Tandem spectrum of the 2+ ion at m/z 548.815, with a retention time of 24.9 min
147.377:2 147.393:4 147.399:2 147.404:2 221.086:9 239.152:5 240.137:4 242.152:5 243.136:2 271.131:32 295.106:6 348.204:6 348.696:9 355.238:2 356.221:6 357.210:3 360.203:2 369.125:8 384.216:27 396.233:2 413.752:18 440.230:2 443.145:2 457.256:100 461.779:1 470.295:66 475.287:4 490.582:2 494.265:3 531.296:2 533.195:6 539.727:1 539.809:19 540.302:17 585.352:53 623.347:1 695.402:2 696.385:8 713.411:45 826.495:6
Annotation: y3 360.203, y4 457.256, y5 585.352, y6 713.411, y6^2 357.210, y7 826.495, y7^2 413.752, y8^2 470.295, b2 271.131, b3 384.216, y4-NH3 440.230, y6-NH3 696.385, y6-NH3^2 348.696, y8-NH3^2 461.779, b4-H2O 494.265, b5-NH3 623.347, a2 243.136, a3 356.221, precursor-H2O^2 539.809, precursor-NH3^2 540.302, int LQ 242.152, int LLQ 355.238
Candidate sequences:
1. (+27.99)-ELLQKPNAR [0.90]
PTMs: formylation on the N-terminus | Matched intensity: 86% | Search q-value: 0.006 | Protein: Metabotropic glutamate receptor 3 (GRM3, Q14832) | Location: 262-270 | Organism: Homo sapiens | Measured neutral mass: 1095.615 Da | Order taken from the database: N7-R9

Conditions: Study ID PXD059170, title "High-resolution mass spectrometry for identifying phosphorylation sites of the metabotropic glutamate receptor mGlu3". The sample under study is from Homo sapiens. Purified complex denatured in urea, reduced, alkylated, Trypsin/Lys-C digested (EasyPep kit), Fe-NTA phosphopeptide enrichment; nanoLC C18 reverse phase on Orbitrap Fusion, CID fragmentation, data-dependent acquisition. The sample: strain: HEK293F; material: purified mGlu3-beta-arrestin1-scFv30 protein complex; genotype: co-expression of FLAG-mGlu3, beta-arrestin1-scFv30 and GRK2; medium: SMM293-TII expression medium; time: 48 h post-transfection; extract: Fe-NTA phosphopeptide enrichment of tryptic digest. The protease used was trypsin. The instrument in this experiment was Orbitrap Fusion; ions were fragmented by CID.